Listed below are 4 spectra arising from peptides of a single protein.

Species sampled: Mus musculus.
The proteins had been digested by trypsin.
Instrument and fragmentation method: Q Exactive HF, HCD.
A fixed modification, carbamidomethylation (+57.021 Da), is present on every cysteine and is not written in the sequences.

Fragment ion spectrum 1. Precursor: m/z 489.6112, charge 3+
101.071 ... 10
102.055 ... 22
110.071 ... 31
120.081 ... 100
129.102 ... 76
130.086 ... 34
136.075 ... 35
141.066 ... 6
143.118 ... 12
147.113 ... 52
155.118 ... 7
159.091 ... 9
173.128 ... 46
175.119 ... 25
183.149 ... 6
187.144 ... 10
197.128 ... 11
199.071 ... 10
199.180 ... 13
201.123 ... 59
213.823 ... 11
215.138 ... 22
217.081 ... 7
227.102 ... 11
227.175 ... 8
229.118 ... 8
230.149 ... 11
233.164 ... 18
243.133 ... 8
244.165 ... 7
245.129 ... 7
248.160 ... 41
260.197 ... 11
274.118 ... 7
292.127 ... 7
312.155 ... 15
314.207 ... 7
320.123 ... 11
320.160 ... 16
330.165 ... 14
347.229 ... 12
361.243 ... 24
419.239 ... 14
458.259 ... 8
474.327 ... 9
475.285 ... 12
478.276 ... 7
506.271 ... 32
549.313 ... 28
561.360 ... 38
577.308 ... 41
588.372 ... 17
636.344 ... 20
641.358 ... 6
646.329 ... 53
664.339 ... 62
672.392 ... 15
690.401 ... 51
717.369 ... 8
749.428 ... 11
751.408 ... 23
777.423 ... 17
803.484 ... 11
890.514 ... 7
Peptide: RVYSASLESLLTK
Certainty: secure, 99%
Annotation:
147.113 → y1
248.160 → y2
361.243 → y3
474.327 → y4
561.360 → y5
690.401 → y6
803.484 → y7
890.514 → y8
419.239 → b3
506.271 → b4
577.308 → b5
664.339 → b6
777.423 → b7
129.102 → y1-H2O
130.086 → y1-NH3
230.149 → y2-H2O
672.392 → y6-H2O
120.081 → b2-NH3^2
646.329 → b6-H2O
478.276 → a4
549.313 → a5
636.344 → a6
749.428 → a7
173.128 → internal-SL-CO
187.144 → internal-LT-CO
197.128 → internal-LT-H2O
199.071 → internal-ES-H2O
199.180 → internal-LL-CO
201.123 → internal-SL
215.138 → internal-LT
217.081 → internal-ES
227.175 → internal-LL
243.133 → internal-LE
312.155 → internal-SLE-H2O
314.207 → internal-SLL
330.165 → internal-SLE
102.055 → imm E
136.075 → imm Y

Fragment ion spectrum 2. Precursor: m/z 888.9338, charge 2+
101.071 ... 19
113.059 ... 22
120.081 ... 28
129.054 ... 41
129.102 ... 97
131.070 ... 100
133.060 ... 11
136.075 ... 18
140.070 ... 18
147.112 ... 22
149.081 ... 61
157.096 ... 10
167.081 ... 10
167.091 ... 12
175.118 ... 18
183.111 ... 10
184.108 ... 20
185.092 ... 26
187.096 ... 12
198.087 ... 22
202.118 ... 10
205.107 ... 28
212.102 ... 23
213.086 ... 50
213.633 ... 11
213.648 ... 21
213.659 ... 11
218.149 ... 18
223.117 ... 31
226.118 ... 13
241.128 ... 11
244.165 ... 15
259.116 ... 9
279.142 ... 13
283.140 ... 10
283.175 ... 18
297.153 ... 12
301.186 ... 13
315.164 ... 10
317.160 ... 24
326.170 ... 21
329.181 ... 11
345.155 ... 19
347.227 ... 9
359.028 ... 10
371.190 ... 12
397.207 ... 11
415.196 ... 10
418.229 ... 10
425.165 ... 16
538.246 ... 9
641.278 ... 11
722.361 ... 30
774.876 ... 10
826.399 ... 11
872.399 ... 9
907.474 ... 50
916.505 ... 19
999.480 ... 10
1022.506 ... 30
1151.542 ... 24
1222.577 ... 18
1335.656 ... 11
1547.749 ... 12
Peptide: QTPDLAEN(deam)GKPWTYR
Certainty: secure, 99%
Annotation:
175.118 → y1
722.361 → y5
907.474 → y7
1022.506 → y8
1151.542 → y9
1222.577 → y10
1335.656 → y11
1547.749 → y13
212.102 → b2-H2O
213.086 → b2-NH3
425.165 → b4-NH3
538.246 → b5-NH3
101.071 → a1
202.118 → a2
283.175 → internal-GKP
326.170 → internal-PDL
397.207 → internal-PDLA
641.278 → internal-PDLAEN(deam)
136.075 → imm Y

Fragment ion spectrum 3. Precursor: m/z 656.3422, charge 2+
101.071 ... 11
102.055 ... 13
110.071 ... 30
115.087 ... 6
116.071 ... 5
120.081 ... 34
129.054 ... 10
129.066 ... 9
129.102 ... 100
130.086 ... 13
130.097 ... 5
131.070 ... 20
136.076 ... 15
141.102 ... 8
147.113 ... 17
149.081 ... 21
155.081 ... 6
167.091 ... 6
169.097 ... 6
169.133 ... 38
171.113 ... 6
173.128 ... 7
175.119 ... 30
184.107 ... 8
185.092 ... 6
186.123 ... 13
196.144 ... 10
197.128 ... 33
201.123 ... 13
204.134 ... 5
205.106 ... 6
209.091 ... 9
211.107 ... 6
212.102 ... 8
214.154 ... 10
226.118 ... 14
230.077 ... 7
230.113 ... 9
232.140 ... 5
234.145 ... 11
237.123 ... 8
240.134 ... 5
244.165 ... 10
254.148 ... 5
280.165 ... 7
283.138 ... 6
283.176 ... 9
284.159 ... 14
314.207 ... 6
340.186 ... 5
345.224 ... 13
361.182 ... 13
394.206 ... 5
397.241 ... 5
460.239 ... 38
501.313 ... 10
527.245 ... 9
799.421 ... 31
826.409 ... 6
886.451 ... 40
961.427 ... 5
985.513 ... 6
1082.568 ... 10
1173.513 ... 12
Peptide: GATPVSPIEPESK
Certainty: secure, 99%
Annotation:
147.113 → y1
234.145 → y2
460.239 → y4
799.421 → y7
886.451 → y8
985.513 → y9
1082.568 → y10
129.066 → b2
230.113 → b3
129.102 → y1-H2O
130.086 → y1-NH3
212.102 → b3-H2O
101.071 → a2
284.159 → internal-PVS
340.186 → internal-PIE
397.241 → internal-VSPI
102.055 → imm E

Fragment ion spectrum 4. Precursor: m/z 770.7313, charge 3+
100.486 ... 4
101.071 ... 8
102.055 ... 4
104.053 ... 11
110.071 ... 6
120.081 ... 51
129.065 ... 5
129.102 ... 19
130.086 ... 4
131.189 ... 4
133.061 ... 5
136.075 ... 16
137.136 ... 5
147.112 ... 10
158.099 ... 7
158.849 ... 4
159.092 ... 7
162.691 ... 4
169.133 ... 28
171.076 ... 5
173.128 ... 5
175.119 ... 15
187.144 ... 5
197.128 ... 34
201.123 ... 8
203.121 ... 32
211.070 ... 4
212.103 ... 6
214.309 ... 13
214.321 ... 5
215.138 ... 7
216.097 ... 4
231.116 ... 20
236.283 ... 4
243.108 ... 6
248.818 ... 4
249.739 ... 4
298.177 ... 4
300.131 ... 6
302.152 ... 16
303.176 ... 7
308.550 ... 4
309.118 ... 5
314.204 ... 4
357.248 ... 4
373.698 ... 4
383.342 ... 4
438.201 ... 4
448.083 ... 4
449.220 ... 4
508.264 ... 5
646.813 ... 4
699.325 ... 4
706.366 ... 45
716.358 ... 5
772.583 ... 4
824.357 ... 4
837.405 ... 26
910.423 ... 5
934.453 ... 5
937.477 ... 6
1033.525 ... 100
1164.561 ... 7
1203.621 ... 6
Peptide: MVAFTTITNQGLPVMPTFWR
Certainty: secure, 99%
Annotation:
175.119 → y1
508.264 → y3
706.366 → y5
837.405 → y6
1033.525 → y8
1203.621 → y10
231.116 → b2
302.152 → b3
449.220 → b4
1164.561 → b11
203.121 → a2
169.133 → internal-PV-CO
187.144 → internal-TI-CO
197.128 → internal-PV
215.138 → internal-TI
216.097 → internal-TN
243.108 → internal-NQ
300.131 → internal-NQG
101.071 → imm Q
104.053 → imm M
120.081 → imm F
159.092 → imm W

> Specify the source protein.
Myb-binding protein 1A (Mybbp1a, Q7TPV4).

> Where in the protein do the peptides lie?
MVAFTTITNQGLPVMPTFWR (372-391), QTPDLAENGKPWTYR (528-542), RVYSASLESLLTK (971-983), GATPVSPIEPESK (1275-1287).

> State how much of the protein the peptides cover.
The peptides cover 61 of the 1344 residues, i.e. 5%.